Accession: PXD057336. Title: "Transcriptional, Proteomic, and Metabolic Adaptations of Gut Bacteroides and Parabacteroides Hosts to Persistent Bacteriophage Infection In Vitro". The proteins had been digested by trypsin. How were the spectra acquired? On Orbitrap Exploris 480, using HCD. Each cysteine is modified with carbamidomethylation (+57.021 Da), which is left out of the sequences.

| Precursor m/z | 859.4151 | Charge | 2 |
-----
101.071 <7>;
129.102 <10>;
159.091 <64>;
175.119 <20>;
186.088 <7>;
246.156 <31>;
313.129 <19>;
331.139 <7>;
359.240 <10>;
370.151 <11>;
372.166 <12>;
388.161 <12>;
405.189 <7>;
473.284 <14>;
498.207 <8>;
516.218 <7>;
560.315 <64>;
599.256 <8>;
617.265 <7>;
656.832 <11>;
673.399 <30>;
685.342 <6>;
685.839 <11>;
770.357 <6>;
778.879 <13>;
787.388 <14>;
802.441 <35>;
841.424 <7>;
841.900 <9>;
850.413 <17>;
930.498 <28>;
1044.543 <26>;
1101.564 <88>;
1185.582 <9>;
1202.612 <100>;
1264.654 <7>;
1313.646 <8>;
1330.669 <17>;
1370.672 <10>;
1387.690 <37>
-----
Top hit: GSWGQTGNQEISNIAR (0.99)
Modifications: none | Chemical formula: C71H112N24O26 | Calculated monoisotopic mass: 1716.8180 Da | Backbone bonds with an ion: 14 of 15 | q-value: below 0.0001 | Precursor neutral mass: 1716.816 Da | Order taken from the database: G1-S2
Peak annotations: {"y1": 175.12, "y2": 246.16, "y3": 359.24, "y4": 473.28, "y5": 560.32, "y6": 673.40, "y7": 802.44, "y8": 930.50, "y9": 1044.54, "y10": 1101.56, "y11": 1202.61, "y12": 1330.67, "y13": 1387.69, "y14^2+": 787.39, "b3": 331.14, "b4": 388.16, "b5": 516.22, "b6": 617.27, "y11-NH3": 1185.58, "y12-NH3": 1313.65, "y12-H2O^2+": 656.83, "y13-NH3": 1370.67, "y13-H2O^2+": 685.34, "y13-NH3^2+": 685.84, "y14-NH3^2+": 778.88, "b3-H2O": 313.13, "b4-H2O": 370.15, "b5-H2O": 498.21, "b6-H2O": 599.26, "p-H2O^2+": 850.41, "int(GQ)": 186.09, "int(WGQ)": 372.17, "Q immonium": 101.07, "W immonium": 159.09}